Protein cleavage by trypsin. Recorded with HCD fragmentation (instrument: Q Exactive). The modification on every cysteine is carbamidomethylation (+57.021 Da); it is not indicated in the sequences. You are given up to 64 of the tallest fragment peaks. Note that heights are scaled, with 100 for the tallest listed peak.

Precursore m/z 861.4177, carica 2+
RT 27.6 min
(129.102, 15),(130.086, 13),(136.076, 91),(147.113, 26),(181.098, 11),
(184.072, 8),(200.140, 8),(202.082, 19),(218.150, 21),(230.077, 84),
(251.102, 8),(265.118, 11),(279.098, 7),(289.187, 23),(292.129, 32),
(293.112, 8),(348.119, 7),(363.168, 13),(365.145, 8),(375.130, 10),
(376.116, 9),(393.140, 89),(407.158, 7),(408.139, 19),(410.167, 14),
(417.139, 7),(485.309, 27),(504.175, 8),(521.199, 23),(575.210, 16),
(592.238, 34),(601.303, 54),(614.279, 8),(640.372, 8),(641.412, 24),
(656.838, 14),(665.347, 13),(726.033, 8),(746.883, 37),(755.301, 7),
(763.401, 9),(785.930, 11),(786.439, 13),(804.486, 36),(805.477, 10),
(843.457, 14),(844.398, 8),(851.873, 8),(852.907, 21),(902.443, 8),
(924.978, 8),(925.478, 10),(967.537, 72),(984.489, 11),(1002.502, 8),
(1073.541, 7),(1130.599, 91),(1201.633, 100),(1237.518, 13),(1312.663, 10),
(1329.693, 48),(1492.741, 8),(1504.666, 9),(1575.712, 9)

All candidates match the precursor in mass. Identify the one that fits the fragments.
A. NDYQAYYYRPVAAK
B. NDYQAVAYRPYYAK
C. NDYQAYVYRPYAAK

Answer: A, NDYQAYYYRPVAAK.

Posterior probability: 99%
Ion assignments: y1-H2O (129.102); y1-NH3 (130.086); immonium Y (136.076); y1 (147.113); y2-H2O (200.140); a2 (202.082); y2 (218.150); b2 (230.077); internal-DY-CO (251.102); internal-DY (279.098); y3 (289.187); internal-YQ (292.129); internal-YQA (363.168); a3 (365.145); b3-H2O (375.130); b3-NH3 (376.116); b3 (393.140); internal-DYQ (407.158); y5 (485.309); b4-NH3 (504.175); b4 (521.199); b5-NH3 (575.210); b5 (592.238); y6 (641.412); y11-NH3++ (656.838); y11++ (665.347); y12++ (746.883); b6 (755.301); prec-NH3++ (852.907); y8 (967.537); y9 (1130.599); y10 (1201.633); b9 (1237.518); y11-NH3 (1312.663); y11 (1329.693); y12 (1492.741); b12 (1504.666); b13 (1575.712)